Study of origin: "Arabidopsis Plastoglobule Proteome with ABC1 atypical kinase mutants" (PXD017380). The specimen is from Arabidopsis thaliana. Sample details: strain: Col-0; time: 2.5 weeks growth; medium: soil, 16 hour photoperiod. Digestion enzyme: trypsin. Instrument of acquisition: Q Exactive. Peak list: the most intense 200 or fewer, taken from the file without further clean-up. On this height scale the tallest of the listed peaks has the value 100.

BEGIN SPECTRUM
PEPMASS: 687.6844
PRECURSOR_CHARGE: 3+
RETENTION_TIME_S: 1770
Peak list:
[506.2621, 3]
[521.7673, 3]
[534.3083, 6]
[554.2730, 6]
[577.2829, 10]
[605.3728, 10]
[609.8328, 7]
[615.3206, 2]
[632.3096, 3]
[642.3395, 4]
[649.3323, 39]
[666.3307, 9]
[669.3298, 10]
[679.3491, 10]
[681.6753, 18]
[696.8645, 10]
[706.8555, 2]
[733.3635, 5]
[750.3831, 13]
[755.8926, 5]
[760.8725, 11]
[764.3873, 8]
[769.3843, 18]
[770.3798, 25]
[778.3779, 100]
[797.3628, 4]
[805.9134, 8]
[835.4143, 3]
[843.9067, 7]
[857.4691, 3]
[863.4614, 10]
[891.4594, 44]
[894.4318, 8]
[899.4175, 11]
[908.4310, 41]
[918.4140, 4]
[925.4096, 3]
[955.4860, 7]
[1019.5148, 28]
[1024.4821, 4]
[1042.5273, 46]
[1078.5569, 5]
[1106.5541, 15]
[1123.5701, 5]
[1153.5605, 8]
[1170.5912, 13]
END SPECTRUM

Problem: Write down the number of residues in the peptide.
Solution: It contains 16 residues.

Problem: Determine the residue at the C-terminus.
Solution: K, that is, lysine.

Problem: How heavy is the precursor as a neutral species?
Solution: The expression (m/z − 1.00728) × 3 evaluates to 2060.031 Da.

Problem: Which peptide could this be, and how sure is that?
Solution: {"RLTYDEIQSK(+57.02)TYMEVK": "90%"}

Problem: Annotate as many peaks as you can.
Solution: [(506.2621, "y4"), (521.7673, "y8++"), (534.3083, "b4"), (577.2829, "y9-NH3++"), (632.3096, "b5-NH3"), (642.3395, "y10++"), (649.3323, "b5"), (669.3298, "y5"), (681.6753, "p-H2O+++"), (696.8645, "b11++"), (706.8555, "y11++"), (750.3831, "a6"), (764.3873, "y12++"), (769.3843, "b12-H2O++"), (770.3798, "y6"), (778.3779, "b6"), (835.4143, "b13-NH3++"), (843.9067, "b13++"), (863.4614, "a7"), (891.4594, "b7"), (899.4175, "b14-H2O++"), (908.4310, "b14++"), (955.4860, "y7"), (1019.5148, "b8"), (1042.5273, "y8"), (1078.5569, "a9"), (1106.5541, "b9"), (1153.5605, "y9-NH3"), (1170.5912, "y9")]